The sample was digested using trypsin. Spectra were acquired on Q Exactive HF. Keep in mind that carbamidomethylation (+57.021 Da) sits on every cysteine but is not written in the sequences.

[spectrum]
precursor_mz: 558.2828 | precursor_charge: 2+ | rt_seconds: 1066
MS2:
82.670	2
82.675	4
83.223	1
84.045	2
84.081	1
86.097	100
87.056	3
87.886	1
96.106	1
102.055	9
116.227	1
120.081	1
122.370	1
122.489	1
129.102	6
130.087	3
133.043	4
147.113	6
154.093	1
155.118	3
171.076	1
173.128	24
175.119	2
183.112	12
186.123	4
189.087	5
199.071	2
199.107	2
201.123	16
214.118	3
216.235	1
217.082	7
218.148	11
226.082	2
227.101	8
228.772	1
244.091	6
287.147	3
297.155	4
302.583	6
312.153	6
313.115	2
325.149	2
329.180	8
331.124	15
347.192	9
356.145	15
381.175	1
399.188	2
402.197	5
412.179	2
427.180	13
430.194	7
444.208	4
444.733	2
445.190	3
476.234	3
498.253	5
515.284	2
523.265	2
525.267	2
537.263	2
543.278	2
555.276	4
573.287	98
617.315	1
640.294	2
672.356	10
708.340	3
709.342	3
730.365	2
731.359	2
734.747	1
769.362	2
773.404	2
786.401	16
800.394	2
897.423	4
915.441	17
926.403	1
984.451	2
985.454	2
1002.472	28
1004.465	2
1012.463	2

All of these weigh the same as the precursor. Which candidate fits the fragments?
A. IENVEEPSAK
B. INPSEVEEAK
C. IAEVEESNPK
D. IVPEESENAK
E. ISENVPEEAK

Choice E (ISENVPEEAK). Matched ions (b and y): 3 for A, 6 for B, 2 for C, 3 for D and 13 for E.

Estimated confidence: 99%
Fragment annotation: 86.10: imm L/I, 573.29: y(5), 1002.47: y(9), 173.13: a(2), 915.44: y(8), 201.12: b(2), 786.40: y(7), 356.15: internal-PEE, 331.12: internal-SEN, 427.18: b(4)-NH3, 183.11: b(2)-H2O, 218.15: y(2), 672.36: y(6), 102.06: imm E, 347.19: y(3), 329.18: y(3)-H2O, 227.10: internal-PE, 430.19: internal-SENV, 217.08: internal-SE, 312.15: b(3)-H2O, 129.10: y(1)-H2O, 244.09: internal-EN, 147.11: y(1), 189.09: internal-SE-CO, 897.42: y(8)-H2O, 444.21: b(4), 555.28: y(5)-H2O, 186.12: internal-NV-CO, 214.12: internal-NV, 476.23: y(4), 87.06: imm N, 130.09: y(1)-NH3, 287.15: y(5)(2+), 543.28: b(5), 985.45: y(9)-NH3, 226.08: internal-EN-H2O, 515.28: a(5), 199.07: internal-SE-H2O, 199.11: internal-PE-CO, 525.27: b(5)-H2O, 84.05: imm E-H2O, 313.12: internal-SEN-H2O, 84.08: imm K-NH3